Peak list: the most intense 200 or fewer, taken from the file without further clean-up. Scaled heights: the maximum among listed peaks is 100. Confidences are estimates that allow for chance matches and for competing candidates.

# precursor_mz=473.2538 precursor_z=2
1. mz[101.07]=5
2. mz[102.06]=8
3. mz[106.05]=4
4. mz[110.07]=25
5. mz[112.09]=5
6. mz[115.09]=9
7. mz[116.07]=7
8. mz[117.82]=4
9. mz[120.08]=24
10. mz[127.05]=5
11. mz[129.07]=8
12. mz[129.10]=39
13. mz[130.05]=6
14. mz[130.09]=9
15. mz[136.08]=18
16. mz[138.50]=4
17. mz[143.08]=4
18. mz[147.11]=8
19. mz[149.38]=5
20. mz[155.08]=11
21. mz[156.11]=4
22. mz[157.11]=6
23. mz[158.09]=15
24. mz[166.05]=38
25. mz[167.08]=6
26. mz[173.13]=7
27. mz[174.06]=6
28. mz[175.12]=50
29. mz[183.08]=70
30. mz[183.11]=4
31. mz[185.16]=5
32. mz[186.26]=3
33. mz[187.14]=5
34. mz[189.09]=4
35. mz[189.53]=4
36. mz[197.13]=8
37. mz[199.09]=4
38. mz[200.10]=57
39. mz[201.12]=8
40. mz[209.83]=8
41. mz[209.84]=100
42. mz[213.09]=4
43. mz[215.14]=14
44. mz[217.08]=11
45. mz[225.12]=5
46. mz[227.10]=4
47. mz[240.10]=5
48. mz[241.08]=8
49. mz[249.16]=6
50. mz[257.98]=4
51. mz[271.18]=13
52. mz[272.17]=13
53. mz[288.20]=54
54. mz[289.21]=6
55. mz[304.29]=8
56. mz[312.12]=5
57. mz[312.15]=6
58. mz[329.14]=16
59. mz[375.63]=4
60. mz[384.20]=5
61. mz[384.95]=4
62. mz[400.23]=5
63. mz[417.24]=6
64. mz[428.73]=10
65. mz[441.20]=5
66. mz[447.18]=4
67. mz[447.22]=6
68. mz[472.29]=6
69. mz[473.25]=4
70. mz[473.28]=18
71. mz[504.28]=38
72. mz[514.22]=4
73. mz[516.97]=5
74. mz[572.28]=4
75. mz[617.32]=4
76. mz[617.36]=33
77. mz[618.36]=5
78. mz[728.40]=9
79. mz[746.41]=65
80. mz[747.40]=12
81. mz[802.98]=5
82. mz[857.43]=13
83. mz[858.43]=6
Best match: AQEISELR 0.99
Modifications: none
Mass error: +0.4 ppm
Explained intensity: 50%
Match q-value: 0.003
Observed mass: 944.493 Da
What each peak is:
immonium Q: 101.07
immonium E: 102.06
immonium R-NH3: 112.09
y1-H2O: 157.11
y1-NH3: 158.09
int IS-CO: 173.13
y1: 175.12
b2-NH3: 183.08
int IS-H2O: 183.11
int SE-CO: 189.09
b2: 200.10
int IS: 201.12
int SE: 217.08
y2-NH3: 271.18
y2: 288.20
y2 iso1: 289.21
b3-NH3: 312.12
b3: 329.14
y3: 417.24
y7-H2O++: 428.73
y4: 504.28
y5: 617.36
y5 iso1: 618.36
y6-H2O: 728.40
y6: 746.41
y6 iso1: 747.40
y7-NH3: 857.43
y7-NH3 iso1: 858.43

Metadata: The sample was obtained from Macrostomum lignano. The sample: strain: DV1. Digestion enzyme: trypsin. Acquired on Q Exactive with HCD.